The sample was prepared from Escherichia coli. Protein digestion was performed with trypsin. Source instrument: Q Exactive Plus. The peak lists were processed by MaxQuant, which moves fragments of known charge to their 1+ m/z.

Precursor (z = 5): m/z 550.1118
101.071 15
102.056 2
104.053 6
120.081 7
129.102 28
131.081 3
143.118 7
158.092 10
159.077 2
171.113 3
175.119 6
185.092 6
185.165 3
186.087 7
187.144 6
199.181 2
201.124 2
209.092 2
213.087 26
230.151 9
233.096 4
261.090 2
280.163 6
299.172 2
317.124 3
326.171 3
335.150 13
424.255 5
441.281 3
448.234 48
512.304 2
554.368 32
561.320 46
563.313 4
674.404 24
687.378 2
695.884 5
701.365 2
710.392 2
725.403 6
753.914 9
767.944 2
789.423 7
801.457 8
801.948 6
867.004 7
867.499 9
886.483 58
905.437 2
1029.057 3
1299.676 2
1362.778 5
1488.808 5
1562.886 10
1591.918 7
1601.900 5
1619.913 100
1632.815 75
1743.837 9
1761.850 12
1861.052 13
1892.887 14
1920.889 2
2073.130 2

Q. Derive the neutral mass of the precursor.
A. From (m/z − 1.00728) × 5 we get 2745.523 Da.

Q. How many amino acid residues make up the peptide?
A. Length: 24 residues.

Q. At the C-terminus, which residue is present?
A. Arginine (R).

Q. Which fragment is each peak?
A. 101.071 = imm(Q), 102.056 = imm(E), 143.118 = int. IG-CO, 158.092 = y1-NH3, 171.113 = int. IG, 175.119 = y1, 185.092 = int. PD-CO, 201.124 = int. LS, 213.087 = int. PD, 230.151 = b2, 299.172 = int. GIQ, 326.171 = int. PDI, 335.150 = y2, 448.234 = y3, 561.320 = y4, 674.404 = y5, 725.403 = b13 2+, 789.423 = y6, 801.457 = b15-H2O 2+, 801.948 = b15-NH3 2+, 867.004 = b16 2+, 867.499 = b16 2+ isotope, 886.483 = y7, 1362.778 = b12, 1562.886 = b14, 1591.918 = a15, 1601.900 = b15-H2O, 1619.913 = b15, 1861.052 = b17, 2073.130 = b19

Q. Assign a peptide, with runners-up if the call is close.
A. TKPTQHSVKELLSIGIQPDILIC[Carbamidomethyl]R (prob. 99%)

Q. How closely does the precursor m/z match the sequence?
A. Theoretical m/z = 550.1115, thus error = +0.5 ppm.

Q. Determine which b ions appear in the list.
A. b2, b12, b13, b14, b15, b16, b17 and b19.